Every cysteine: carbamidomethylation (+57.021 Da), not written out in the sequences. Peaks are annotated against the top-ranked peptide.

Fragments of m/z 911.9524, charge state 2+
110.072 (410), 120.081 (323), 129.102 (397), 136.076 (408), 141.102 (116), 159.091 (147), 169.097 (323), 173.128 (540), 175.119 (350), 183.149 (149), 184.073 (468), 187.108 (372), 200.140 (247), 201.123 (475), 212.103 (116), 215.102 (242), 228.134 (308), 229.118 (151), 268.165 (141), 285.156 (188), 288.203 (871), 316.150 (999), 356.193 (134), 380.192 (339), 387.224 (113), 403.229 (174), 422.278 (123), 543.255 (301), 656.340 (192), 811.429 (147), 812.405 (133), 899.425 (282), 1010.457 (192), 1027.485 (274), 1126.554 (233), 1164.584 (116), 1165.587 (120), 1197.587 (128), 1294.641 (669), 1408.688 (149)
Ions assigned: imm. F (120.081), int PA-28 (141.102), int PA (169.097), a2 (173.128), y1 (175.119), int DV-28 (187.108), int VQ-28 (200.140), b2 (201.123), int NP (212.103), int DV (215.102), int VQ (228.134), int LD (229.118), int PAV (268.165), y2 (288.203), b3 (316.150), y3 (403.229), y7 (899.425), y8-17 (1010.457), y8 (1027.485), y9 (1126.554), y10 (1197.587), y11 (1294.641), y12 (1408.688)
Putative IDs:
1. SLDVNPAVQSFFDDLR: 0.99
PTMs: none | Formula: C81H123N21O27 | Precursor mass error: +0.3 ppm | Bond coverage: 11 of 15 | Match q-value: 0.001 | From protein: Fimbrin (fim, Q7RVP7) | Protein positions: 425-440 | Measured neutral mass: 1821.890 Da | Specificity: one end was not made by the enzyme | Order taken from the database: S1-L2, S10-D13

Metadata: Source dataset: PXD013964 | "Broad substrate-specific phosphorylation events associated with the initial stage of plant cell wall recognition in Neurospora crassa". The sample derives from Neurospora crassa. enzyme=trypsin. Measurements were performed with Q Exactive as the instrument.